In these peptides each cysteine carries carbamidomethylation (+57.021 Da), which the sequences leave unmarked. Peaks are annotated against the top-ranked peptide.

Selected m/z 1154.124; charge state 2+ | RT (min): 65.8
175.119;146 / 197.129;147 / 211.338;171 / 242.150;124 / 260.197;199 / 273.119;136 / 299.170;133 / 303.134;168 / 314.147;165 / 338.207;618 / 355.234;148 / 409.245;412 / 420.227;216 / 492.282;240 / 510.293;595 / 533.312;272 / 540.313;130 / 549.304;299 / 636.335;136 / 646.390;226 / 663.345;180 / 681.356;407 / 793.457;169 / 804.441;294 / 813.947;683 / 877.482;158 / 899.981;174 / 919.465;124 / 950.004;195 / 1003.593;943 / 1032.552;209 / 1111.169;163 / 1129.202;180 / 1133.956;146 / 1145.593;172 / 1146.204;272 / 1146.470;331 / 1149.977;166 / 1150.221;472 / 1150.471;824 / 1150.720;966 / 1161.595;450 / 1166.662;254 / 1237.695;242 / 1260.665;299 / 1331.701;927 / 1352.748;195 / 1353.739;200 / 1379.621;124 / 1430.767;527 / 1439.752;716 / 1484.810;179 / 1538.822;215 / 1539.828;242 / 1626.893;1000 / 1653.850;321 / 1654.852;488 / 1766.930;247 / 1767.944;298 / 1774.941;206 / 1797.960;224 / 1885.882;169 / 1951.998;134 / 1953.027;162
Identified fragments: 260.197 y2 +LK; 420.227 y3 +C; 533.312 y4 +L; 804.441 y6 +RD; 919.465 y7 +D; 1032.552 y8 +L; 1161.595 y9 +E; 1260.665 y10 +V; 1331.701 y11 +A; 1430.767 y12 +V; 1626.893 y14 +PV; 813.947 y14++; 1797.960 y16 +GN; 950.004 y17++ +T; 338.207 b3 +(pyro)-QLL; 409.245 b4 +A; 510.293 b5 +T; 681.356 b7 +GN; 877.482 b9 +PV; 1774.941 b17; 1953.027 y18-NH3; 492.282 b5-H2O; 549.304 b6-H2O; 663.345 b7-H2O; 197.129 a2; 273.119 int. TGN
Sequence: (pyro)-QLLATGNPVVAVELDRDLCLK (near certain)
Mods: cyclisation to pyroglutamate on the N-terminus
Calculated monoisotopic mass: 2306.2304 Da
Backbone bonds with an ion: 14 of 20
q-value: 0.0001
Residues the ladder does not order: Q1-L3, G6-N7, P8-V9, R16-D17, L20-K21

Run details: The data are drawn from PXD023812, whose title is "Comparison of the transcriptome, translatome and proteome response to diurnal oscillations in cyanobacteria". Species: Synechocystis sp. PCC 6803 substr. GT-I. Experimental condition: strain: PCC 6803 substrain GT-I; material: cells; medium: BG-11; setting: turbidostat photobioreactor, artificial day-night light regime, 7% CO2. For digestion, trypsin was used. MS2 spectra: HCD, acquired on Q Exactive HF.